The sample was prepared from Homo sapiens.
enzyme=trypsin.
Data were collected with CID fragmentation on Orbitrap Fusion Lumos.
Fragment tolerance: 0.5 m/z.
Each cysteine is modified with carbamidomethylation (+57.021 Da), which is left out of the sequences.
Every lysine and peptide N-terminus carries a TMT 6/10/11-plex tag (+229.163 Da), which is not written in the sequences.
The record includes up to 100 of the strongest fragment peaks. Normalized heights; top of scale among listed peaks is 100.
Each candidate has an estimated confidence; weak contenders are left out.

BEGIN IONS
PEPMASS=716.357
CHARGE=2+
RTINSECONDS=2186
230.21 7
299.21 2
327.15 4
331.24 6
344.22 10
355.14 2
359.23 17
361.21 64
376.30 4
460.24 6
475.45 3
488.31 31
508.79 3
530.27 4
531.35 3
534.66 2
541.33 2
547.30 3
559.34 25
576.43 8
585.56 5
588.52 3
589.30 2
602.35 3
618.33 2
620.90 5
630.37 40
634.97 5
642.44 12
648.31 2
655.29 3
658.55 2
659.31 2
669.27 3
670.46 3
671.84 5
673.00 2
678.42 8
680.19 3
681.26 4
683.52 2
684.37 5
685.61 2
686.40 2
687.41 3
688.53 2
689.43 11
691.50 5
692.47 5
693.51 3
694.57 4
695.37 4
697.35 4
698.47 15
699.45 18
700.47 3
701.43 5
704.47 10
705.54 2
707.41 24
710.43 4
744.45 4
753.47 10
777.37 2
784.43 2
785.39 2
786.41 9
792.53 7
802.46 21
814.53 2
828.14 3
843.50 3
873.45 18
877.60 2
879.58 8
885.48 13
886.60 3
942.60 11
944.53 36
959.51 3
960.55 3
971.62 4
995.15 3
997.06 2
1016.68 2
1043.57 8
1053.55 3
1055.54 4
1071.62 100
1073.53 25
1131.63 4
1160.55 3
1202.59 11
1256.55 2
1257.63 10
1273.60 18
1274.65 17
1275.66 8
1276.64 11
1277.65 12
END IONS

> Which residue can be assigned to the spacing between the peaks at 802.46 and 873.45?
Subtraction gives 70.99, which matches the residue mass of alanine (A) (71.04).

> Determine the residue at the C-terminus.
Arginine, i.e. R.

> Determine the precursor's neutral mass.
Neutral mass: 1430.699 Da; formula: (m/z − 1.00728) × 2.

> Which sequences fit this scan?
EEAASPAGEWR, probability 0.99

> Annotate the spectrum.
331.24 is a1, 344.22 is y2-NH3, 359.23 is b1, 361.21 is y2, 460.24 is a2, 488.31 is b2, 530.27 is y4-NH3, 541.33 is b3-H2O, 547.30 is y4, 559.34 is b3, 602.35 is a4, 618.33 is y5, 630.37 is b4, 689.43 is a5, 697.35 is y6-H2O, 699.45 is b5-H2O, 700.47 is b5-H2O iso1, 707.41 is precursor-H2O²⁺, 784.43 is y7-H2O, 785.39 is y7-NH3, 802.46 is y7, 814.53 is b6, 873.45 is y8, 885.48 is b7, 886.60 is b7 iso1, 942.60 is b8, 944.53 is y9, 1043.57 is a9, 1053.55 is b9-H2O, 1055.54 is y10-H2O, 1071.62 is b9, 1073.53 is y10, 1257.63 is b10

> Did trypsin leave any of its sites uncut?
Missed sites: 0.

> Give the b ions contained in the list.
b1, b2, b3, b4, b6, b7, b8, b9 and b10.